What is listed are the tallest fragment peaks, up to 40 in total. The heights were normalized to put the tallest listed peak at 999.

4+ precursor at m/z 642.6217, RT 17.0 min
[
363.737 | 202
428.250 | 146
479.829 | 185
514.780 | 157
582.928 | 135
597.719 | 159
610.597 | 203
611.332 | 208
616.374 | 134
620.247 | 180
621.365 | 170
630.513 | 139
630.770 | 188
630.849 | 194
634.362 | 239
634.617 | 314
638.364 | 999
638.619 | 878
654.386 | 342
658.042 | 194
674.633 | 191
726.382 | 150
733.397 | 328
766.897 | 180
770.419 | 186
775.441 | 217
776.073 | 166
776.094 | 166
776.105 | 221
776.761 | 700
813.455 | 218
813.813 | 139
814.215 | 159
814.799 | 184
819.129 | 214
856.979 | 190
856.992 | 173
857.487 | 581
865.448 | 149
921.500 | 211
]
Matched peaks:
* 654.386 = y10^2
* 775.441 = y12^2
* 856.979 = y13^2
* 921.500 = y14^2
* 733.397 = y17^3
* 776.094 = y18^3
* 610.597 = y19^4
* 363.737 = b6^2
* 428.250 = b7^2
* 630.849 = b10^2
* 638.364 = precursor-17^4
* 638.619 = precursor-17^4 isotope
Match: KLKNNKEYLEFRKERSKMLL, 90%
Elemental formula: C115H195N33O31S | Calculated mass: 2566.4417 Da | Explained intensity: 40% | Backbone bonds with an ion: 7 of 19 | Source protein: Protein NipSnap homolog 1 (Nipsnap1, O55125) | Protein positions: 141-160 | Observed mass: 2566.458 Da | Order taken from the database: N4-K6, L9-E10, F11-L20

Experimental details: Sample organism: Mus musculus. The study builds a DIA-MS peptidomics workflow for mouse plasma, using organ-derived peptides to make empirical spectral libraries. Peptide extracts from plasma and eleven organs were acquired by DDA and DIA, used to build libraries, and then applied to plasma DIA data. Sample conditions: material: liver; extract: endogenous peptide extract. The peptides were analyzed without enzymatic digestion. Instrument used: timsTOF HT.